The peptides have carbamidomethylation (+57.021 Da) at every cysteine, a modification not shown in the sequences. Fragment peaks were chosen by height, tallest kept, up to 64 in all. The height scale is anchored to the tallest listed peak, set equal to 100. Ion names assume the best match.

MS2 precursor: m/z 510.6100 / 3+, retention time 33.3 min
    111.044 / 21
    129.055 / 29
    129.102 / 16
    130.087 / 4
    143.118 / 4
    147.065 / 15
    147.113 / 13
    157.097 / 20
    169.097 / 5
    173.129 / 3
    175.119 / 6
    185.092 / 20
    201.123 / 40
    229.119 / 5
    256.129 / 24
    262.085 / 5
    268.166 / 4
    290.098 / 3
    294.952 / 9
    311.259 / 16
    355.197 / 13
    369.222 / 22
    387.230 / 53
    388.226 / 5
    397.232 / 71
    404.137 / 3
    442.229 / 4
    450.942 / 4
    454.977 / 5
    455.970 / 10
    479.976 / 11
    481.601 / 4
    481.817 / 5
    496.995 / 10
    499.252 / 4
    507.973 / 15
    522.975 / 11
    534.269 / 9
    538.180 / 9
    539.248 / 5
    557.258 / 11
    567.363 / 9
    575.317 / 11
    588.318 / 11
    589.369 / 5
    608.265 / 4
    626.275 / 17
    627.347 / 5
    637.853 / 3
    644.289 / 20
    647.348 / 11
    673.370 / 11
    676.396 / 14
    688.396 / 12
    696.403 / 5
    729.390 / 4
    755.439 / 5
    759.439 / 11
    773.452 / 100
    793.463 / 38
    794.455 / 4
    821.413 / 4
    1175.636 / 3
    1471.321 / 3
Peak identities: 147.113 [y1]; 589.369 [y5]; 676.396 [y6]; 773.452 [y7]; 387.230 [y7²⁺]; 1175.636 [y11]; 588.318 [y11²⁺]; 637.853 [y12²⁺]; 673.370 [y13²⁺]; 481.601 [y14³⁺]; 185.092 [b2]; 256.129 [b3]; 355.197 [b4]; 442.229 [b5]; 557.258 [b6]; 644.289 [b7]; 129.102 [y1-H2O]; 130.087 [y1-NH3]; 755.439 [y7-H2O]; 539.248 [b6-H2O]; 626.275 [b7-H2O]; 157.097 [a2]; 169.097 [internal PA]; 173.129 [internal SL-CO]; 201.123 [internal SL]; 268.166 [internal PAV]; 290.098 [internal SDS]; 499.252 [internal PSNSL]; 627.347 [internal PSNSLK]
Proposed peptide: SPAVSDSLPSNSLKK
How sure: 99%
Mods: none | Formula: C65H112N18O24 | Cleavages seen: 11 of 14 | Protein match: Dual specificity mitogen-activated protein kinase kinase 5 (MAP2K5, Q13163) | Protein positions: 133-147 | Protein's organism: Homo sapiens | Order taken from the database: N11-K14

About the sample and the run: Taxon: Homo sapiens. Fragmentation: HCD.